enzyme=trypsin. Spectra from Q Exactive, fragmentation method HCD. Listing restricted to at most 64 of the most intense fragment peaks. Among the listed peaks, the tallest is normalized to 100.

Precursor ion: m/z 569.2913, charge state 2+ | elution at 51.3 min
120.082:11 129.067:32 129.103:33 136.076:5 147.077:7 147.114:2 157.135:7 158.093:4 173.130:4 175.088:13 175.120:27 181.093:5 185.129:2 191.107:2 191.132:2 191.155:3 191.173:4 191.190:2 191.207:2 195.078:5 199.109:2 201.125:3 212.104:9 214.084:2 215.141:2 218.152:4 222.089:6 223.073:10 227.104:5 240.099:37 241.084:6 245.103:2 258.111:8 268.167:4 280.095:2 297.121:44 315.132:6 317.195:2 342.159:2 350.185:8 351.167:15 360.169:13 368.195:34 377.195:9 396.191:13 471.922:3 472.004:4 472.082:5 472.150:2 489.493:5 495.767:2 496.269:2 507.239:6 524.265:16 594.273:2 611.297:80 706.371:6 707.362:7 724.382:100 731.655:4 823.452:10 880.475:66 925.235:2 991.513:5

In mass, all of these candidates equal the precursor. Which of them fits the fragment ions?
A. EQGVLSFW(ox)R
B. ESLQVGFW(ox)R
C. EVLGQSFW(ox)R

Best fit: A
The matched b and y ions number 9 for A, 3 for B and 4 for C.

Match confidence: 90%
Fragment ions: F immonium 120.082; y1-NH3 158.093; internal-LS-CO 173.130; y1 175.120; internal-LS 201.125; b2-H2O 240.099; b2-NH3 241.084; b2 258.111; b3-H2O 297.121; b3 315.132; y2-NH3 360.169; y2 377.195; b4-H2O 396.191; y8-H2O++ 495.767; y3-NH3 507.239; y3 524.265; y4-NH3 594.273; y4 611.297; y5-H2O 706.371; y5-NH3 707.362; y5 724.382; y6 823.452; y7 880.475; y8-NH3 991.513